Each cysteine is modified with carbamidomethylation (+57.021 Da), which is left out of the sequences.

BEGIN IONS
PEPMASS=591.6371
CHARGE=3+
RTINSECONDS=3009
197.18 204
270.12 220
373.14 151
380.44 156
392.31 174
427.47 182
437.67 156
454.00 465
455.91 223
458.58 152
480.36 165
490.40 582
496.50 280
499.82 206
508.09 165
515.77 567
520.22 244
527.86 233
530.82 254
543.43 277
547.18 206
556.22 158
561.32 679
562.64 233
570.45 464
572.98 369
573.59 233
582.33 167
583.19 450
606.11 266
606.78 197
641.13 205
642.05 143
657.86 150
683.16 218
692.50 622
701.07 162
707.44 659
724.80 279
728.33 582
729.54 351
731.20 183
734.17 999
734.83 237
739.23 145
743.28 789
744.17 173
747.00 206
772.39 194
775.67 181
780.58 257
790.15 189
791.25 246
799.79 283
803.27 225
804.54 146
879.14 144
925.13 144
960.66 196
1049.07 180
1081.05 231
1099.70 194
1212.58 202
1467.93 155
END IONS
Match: SSIPLSEMFGYATTLR (fairly high, 90%)
Elemental formula: C79H125N19O25S | Intensity explained: 23% | Bond coverage: 2 of 15 | Taxon: Trichococcus patagoniensis | Stretches of unproven order: S1-Y11, T13-R16
Labelled peaks: y4+ 490.40, y5+ 561.32, b11+ 1212.58, b11++ 606.78, y5-H2O+ 543.43, y6-NH3+ 707.44, b5-H2O+ 480.36, b14++ or y13++ 743.28, b15-H2O++ or y14-H2O++ 791.25, b15++ or y14++ 799.79

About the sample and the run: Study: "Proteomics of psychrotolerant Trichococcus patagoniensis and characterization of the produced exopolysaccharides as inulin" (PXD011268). The material is from Trichococcus patagoniensis. Conditions of this sample: strain: DSM 18806T; material: cells; treatment: growth at 0 °C; extract: French press lysate, in-gel tryptic digest; fraction: gel slice b. The protease used was trypsin. Spectra were acquired by CID fragmentation; the instrument was LTQ Orbitrap. The fragment scans are low resolution (about ±0.5 m/z).